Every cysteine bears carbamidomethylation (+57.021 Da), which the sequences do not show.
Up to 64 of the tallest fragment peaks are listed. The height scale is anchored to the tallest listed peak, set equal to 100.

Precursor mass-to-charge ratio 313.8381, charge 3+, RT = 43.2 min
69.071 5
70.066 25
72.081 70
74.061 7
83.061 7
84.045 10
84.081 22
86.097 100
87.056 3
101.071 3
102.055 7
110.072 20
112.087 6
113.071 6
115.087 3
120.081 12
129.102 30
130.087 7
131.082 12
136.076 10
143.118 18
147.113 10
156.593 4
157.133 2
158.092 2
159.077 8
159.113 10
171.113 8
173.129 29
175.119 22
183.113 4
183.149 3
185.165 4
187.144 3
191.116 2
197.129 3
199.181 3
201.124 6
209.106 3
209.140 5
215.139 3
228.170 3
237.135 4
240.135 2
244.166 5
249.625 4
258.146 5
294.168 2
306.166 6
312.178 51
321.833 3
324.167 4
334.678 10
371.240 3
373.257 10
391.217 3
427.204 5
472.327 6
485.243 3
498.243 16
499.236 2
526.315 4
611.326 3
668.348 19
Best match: ASLGLADHR (high, 99%)
Modified residues: none; Error: -1.0 ppm; Explained intensity: 54%; Bonds covered: 7 of 8; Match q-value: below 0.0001; Protein's organism: Homo sapiens; Neutral mass: 938.492 Da; Order not fixed by the main ion series: A1-S2
Peaks accounted for: 86.097 = imm L/I, 110.072 = imm H, 112.087 = imm R-NH3, 131.082 = a2+, 143.118 = int LG-CO, 156.593 = y2++, 158.092 = y1-NH3+, 159.077 = b2+, 171.113 = int LG, 173.129 = int SL-CO, 175.119 = y1+, 183.113 = int SL-H2O, 201.124 = int SL, 240.135 = int SLG-H2O, 244.166 = a3+, 249.625 = y4++, 258.146 = int SLG, 294.168 = y2-H2O+, 306.166 = y5++, 312.178 = y2+, 334.678 = y6++, 391.217 = y7++, 427.204 = y3+, 498.243 = y4+, 611.326 = y5+, 668.348 = y6+

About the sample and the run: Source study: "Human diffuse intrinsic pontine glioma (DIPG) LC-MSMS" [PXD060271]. Sample species: Homo sapiens. Recorded for this sample: material: cells; extract: anti-Flag immunoprecipitation. Cleaved with trypsin. The peptide ions were fragmented by HCD; the mass spectrometer was Q Exactive HF.